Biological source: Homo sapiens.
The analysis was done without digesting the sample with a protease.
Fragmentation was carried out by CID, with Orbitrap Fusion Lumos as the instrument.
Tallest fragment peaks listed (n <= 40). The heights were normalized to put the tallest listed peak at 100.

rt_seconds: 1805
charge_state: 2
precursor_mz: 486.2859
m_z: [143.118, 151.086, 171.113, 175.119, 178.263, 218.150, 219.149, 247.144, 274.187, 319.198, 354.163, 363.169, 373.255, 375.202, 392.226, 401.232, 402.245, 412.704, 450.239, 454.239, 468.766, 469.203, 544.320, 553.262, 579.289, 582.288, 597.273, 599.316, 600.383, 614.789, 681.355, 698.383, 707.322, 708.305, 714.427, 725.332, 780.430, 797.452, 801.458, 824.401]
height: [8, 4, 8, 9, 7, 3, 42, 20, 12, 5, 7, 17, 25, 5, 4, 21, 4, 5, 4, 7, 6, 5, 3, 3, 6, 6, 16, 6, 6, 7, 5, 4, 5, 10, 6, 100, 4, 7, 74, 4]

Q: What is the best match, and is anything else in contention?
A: AVSNNIVVR [99%]

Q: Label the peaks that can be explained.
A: 143.118 [a2]; 171.113 [b2]; 175.119 [y1]; 274.187 [y2]; 373.255 [y3]; 392.226 [y7-18^2]; 401.232 [y7^2]; 469.203 [b5-17]; 582.288 [b6-17]; 599.316 [b6]; 600.383 [y5]; 681.355 [b7-17]; 698.383 [b7]; 714.427 [y6]; 780.430 [b8-17]; 797.452 [b8]; 801.458 [y7]
Probable second peptide in the scan: FVQM(ox)MTAK/2 at m/z 486.24, with 218.150 [y2]; 247.144 [b2]; 319.198 [y3]; 375.202 [b3]; 450.239 [y4]; 597.273 [y5]; 725.332 [y6]; 824.401 [y7]